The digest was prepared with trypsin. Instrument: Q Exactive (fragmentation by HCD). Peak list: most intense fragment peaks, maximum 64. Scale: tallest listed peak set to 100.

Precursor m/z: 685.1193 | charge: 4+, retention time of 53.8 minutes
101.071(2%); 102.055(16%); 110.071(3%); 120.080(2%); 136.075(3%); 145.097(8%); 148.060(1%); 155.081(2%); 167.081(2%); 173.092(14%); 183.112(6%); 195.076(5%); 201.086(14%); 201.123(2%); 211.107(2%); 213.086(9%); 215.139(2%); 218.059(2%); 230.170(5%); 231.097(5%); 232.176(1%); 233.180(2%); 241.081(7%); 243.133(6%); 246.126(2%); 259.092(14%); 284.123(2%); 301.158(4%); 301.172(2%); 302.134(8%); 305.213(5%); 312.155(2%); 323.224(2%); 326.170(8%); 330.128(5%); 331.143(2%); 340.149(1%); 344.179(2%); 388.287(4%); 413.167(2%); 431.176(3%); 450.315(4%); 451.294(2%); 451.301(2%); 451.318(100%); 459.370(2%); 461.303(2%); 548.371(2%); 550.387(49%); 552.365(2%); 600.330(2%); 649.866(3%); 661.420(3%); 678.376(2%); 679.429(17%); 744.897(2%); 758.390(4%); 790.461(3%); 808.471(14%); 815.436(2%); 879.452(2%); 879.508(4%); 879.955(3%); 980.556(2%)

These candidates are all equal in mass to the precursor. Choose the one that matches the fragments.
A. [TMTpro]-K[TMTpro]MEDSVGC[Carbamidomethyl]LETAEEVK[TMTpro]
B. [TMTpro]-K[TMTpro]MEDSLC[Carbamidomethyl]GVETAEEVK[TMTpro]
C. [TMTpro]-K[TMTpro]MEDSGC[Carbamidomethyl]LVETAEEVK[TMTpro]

A = [TMTpro]-K[TMTpro]MEDSVGC[Carbamidomethyl]LETAEEVK[TMTpro]. Number of matched b and y ions: 11 for A, 8 for B and 8 for C.

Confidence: 0.99
Marked peaks: 102.055 imm E, 145.097 internal TA-CO, 155.081 internal TA-H2O, 173.092 internal TA, 201.086 internal AE, 213.086 internal ET-H2O, 215.139 internal LE-CO, 218.059 internal GC[Carbamidomethyl], 231.097 internal ET, 241.081 internal EE-H2O, 243.133 internal LE, 259.092 internal EE, 284.123 internal DSV-H2O, 302.134 internal DSV, 305.213 intact tag, 326.170 internal LET-H2O, 330.128 internal AEE, 331.143 internal GC[Carbamidomethyl]L, 344.179 internal LET, 431.176 internal EDSV, 451.318 y1, 550.387 y2, 600.330 b5²⁺, 649.866 b6²⁺, 661.420 y3-H2O, 678.376 b7²⁺, 679.429 y3, 758.390 b8²⁺, 790.461 y4-H2O, 808.471 y4, 879.452 b10²⁺, 879.508 y5, 879.955 b10²⁺ M+1, 980.556 y6